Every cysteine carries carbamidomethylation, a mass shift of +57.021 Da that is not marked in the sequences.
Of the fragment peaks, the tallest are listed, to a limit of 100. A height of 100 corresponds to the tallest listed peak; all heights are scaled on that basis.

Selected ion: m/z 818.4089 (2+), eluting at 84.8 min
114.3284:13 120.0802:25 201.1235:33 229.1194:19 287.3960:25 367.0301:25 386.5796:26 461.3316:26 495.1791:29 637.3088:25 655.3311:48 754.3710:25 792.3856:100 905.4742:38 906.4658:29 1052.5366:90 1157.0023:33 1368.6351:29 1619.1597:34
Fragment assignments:
120.0802: Imm-F
201.1235: a2
229.1194: b2
655.3311: y5
792.3856: y6
905.4742: y7
1052.5366: y8
Best candidate: EVFAHFIHQHSQR (90%)
Mods: none; Error: -2.1 ppm; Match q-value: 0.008; Protein: Transcriptional regulatory protein FlgR (flgR, O25408); Position in protein: 171-183; Organism: Helicobacter pylori; Order not fixed by the main ion series: E1-V2, F3-H5, Q9-R13

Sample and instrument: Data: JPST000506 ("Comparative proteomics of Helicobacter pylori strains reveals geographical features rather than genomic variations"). Digestion of the proteins employed trypsin.